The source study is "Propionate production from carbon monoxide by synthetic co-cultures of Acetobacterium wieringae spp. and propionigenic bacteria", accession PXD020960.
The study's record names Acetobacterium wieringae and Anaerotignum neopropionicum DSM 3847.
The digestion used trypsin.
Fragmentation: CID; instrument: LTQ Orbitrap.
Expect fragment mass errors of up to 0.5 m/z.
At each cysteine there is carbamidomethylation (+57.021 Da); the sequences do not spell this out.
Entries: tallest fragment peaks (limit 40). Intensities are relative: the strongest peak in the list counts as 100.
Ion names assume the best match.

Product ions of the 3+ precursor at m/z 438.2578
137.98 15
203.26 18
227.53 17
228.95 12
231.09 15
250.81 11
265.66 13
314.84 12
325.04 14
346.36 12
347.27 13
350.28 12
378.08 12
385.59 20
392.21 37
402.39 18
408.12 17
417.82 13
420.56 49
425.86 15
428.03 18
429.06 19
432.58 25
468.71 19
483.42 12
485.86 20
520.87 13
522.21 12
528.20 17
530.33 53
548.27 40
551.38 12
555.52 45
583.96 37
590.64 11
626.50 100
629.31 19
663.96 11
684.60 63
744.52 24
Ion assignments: 530.33 (y(5)), 385.59 (b(3)), 555.52 (b(5)), 684.60 (b(6)), 392.21 (b(7)²⁺), 428.03 (b(8)²⁺), 548.27 (b(10)²⁺), 583.96 (b(11)²⁺), 432.58 (parent-H2O³⁺)
Call: RVEIGEVAQLAK
How sure: 99%
Mods: none; Theoretical neutral mass: 1311.7510 Da; Bond coverage: 7 of 11; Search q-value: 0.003; Taxon: Acetobacterium wieringae; Measured neutral mass: 1311.752 Da; Termini: one end was not made by the enzyme; Stretches of unproven order: R1-E3, I4-G5, Q9-L10